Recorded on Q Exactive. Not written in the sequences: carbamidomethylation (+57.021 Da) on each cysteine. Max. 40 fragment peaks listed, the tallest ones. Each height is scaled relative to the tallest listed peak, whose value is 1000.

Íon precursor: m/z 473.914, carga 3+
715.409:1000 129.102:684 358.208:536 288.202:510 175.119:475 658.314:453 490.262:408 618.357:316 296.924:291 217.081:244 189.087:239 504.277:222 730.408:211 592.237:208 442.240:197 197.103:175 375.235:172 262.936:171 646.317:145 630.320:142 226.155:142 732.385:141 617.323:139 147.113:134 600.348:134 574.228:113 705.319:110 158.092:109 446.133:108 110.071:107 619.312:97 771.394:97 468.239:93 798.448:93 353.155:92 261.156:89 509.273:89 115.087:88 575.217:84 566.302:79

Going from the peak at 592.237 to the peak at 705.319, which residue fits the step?
Delta = 113.082; match: leucine or isoleucine (L/I) (residue mass 113.084).

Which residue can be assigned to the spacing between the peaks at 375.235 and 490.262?
It works out to 115.027, which fits aspartate (D) (residue mass 115.027).

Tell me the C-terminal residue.
That is arginine (R).

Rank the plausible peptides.
KCSESIPKDSLR
How sure: very high

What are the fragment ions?
158.092 (y1-NH3+), 175.119 (y1+), 189.087 (int(SE-CO)), 217.081 (int(SE)), 226.155 (int(PK)), 288.202 (y2+), 358.208 (y6++), 375.235 (y3+), 468.239 (prec-NH3+++), 490.262 (y4+), 566.302 (y10++), 574.228 (b5-H2O+), 575.217 (b5-NH3+), 592.237 (b5+), 600.348 (y5-H2O+), 618.357 (y5+), 646.317 (y11++), 705.319 (b6+), 715.409 (y6+)

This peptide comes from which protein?
Poly [ADP-ribose] polymerase 1 (PARP1, P09874), residues 23 to 34.